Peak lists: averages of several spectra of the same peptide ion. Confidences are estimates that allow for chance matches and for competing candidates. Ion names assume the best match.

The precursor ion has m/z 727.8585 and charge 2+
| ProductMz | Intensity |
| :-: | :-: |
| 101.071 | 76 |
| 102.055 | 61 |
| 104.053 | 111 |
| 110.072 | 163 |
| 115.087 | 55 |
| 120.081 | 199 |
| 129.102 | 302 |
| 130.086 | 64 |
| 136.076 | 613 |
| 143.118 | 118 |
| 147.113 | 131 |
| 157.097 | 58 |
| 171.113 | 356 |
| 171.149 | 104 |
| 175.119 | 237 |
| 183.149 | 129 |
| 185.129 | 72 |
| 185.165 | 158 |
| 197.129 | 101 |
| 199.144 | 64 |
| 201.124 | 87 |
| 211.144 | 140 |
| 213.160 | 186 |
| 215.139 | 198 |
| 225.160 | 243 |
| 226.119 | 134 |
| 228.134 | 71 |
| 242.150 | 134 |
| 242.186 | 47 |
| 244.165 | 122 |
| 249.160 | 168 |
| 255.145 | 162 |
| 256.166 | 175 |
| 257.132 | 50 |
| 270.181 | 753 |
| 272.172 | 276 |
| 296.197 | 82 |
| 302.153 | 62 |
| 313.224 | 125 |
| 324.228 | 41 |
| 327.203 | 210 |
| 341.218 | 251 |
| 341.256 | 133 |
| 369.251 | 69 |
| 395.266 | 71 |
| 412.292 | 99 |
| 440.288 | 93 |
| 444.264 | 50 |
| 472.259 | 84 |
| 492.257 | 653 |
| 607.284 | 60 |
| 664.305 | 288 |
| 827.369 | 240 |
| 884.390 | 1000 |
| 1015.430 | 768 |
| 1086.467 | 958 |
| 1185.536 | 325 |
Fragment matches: [(175.119, "y(1) +R"), (272.172, "y(2) +P"), (492.257, "y(4) +GY"), (607.284, "y(5) +D"), (664.305, "y(6) +G"), (827.369, "y(7) +Y"), (884.390, "y(8) +G"), (1015.430, "y(9) +M"), (1086.467, "y(10) +A"), (1185.536, "y(11) +V"), (171.113, "b(2) +LG"), (270.181, "b(3) +V"), (369.251, "b(4) +V"), (440.288, "b(5) +A"), (255.145, "y(2)-NH3"), (143.118, "a(2)"), (242.186, "a(3)"), (341.256, "a(4)"), (412.292, "a(5)"), (129.102, "internal GV-CO"), (157.097, "internal GV"), (171.149, "internal VV-CO"), (199.144, "internal VV"), (256.166, "internal GVV"), (302.153, "internal VAM"), (327.203, "internal GVVA"), (104.053, "imm. M"), (136.076, "imm. Y")]
Peptide: LGVVAMGYGDGYPR, probability 99%
Mods: none
Elemental formula: C65H99N17O19S
Calculated mass: 1453.7024 Da
Cleavages seen: 11 of 13
Species: Escherichia coli
Stretches of unproven order: L1-G2, G11-Y12

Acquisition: This one is from Escherichia coli. Tandem mass spectra were obtained by HCD.